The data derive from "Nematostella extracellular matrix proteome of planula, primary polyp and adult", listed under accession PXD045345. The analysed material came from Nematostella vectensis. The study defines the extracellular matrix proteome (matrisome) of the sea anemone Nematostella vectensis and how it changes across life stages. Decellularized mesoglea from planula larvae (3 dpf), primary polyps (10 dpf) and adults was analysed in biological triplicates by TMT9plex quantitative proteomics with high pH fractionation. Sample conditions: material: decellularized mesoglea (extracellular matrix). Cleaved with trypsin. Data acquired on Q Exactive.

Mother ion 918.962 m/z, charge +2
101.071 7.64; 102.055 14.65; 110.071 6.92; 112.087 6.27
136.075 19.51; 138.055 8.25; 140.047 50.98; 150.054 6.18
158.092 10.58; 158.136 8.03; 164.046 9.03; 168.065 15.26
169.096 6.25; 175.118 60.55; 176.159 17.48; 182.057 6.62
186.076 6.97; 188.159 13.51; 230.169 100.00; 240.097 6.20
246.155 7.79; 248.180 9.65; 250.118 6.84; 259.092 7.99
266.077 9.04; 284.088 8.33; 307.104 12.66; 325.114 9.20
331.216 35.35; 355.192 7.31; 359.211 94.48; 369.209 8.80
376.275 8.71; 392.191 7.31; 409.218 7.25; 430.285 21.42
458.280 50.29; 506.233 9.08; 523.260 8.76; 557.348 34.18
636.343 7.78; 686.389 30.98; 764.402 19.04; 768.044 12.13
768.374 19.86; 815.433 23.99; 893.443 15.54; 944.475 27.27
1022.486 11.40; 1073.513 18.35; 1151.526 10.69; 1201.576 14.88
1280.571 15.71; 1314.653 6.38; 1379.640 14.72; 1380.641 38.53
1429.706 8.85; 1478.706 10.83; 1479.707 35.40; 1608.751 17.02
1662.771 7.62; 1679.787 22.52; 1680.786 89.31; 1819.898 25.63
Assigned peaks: immonium Q (101.071); immonium E (102.055); immonium R-17 (112.087); immonium Y (136.075); y1-17 (158.092); y1 (175.118); intact tag (230.169); y2 (246.155); int EE (259.092); a1 (331.216); b1 (359.211); y3-17 (392.191); y3 (409.218); a2 (430.285); b2 (458.280); y4-17 (506.233); y4 (523.260); b3 (557.348); y5 (636.343); b4 (686.389); y6 (764.402); b5 (815.433); y7 (893.443); b6 (944.475); y8 (1022.486); b7 (1073.513); y9 (1151.526); b8 (1201.576); y10 (1280.571); b9 (1314.653); y11 (1379.640); y12 (1478.706)
Top candidate: [TMT6plex]-EVVEEEEQLNYAR
Reliability: firm
Competing matches: none found
Modified residues: a TMT 6/10/11-plex tag on the N-terminus | Elemental formula: C76[13C]4H126N19[15N]O29 | Share of listed intensity explained: 58% | Bond coverage: 12 of 12 | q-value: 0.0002 | Residues whose order the peaks leave open: none